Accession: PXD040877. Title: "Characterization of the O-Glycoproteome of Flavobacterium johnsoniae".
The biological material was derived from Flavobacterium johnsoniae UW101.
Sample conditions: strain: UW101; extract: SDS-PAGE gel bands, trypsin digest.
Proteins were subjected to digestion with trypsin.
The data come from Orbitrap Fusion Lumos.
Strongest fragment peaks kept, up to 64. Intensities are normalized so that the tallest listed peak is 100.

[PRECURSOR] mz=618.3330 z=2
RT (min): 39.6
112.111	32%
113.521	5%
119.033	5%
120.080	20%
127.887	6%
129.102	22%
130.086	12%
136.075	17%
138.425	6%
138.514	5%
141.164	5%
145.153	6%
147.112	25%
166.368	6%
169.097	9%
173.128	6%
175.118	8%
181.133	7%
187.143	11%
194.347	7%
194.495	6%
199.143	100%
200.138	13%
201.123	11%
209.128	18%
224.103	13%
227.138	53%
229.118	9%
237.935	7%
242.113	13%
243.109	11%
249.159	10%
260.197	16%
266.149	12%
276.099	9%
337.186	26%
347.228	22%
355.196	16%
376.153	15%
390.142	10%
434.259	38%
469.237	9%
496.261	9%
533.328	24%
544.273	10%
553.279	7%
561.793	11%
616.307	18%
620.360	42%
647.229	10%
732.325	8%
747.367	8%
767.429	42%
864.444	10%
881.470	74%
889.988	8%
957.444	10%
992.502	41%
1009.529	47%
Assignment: [+26.0157]-LSQNFSVSSIK
Probability correct: 85%
Competing matches: n/a
Calculated mass: 1234.6558 Da
Precursor error: -3.5 ppm
Matched intensity: 72%
Protein: SusC-like TonB-dependent receptor (Fjoh_3525, A5FE36)
Protein positions: 342-352
Organism: Flavobacterium johnsoniae
Residues the ladder does not order: L1-S2
Fragment matches:
- 112.11: a1
- 120.08: immonium F
- 129.10: y1-H2O
- 130.09: y1-NH3
- 147.11: y1
- 173.13: SI-CO internal
- 199.14: a2
- 201.12: SI internal
- 209.13: b2-H2O
- 227.14: b2
- 243.11: QN internal
- 260.20: y2
- 337.19: b3-H2O
- 347.23: y3
- 355.20: b3
- 434.26: y4
- 469.24: b4
- 496.26: y9-H2O²⁺
- 533.33: y5
- 616.31: b5
- 620.36: y6
- 767.43: y7
- 864.44: y8-NH3
- 881.47: y8
- 992.50: y9-NH3
- 1009.53: y9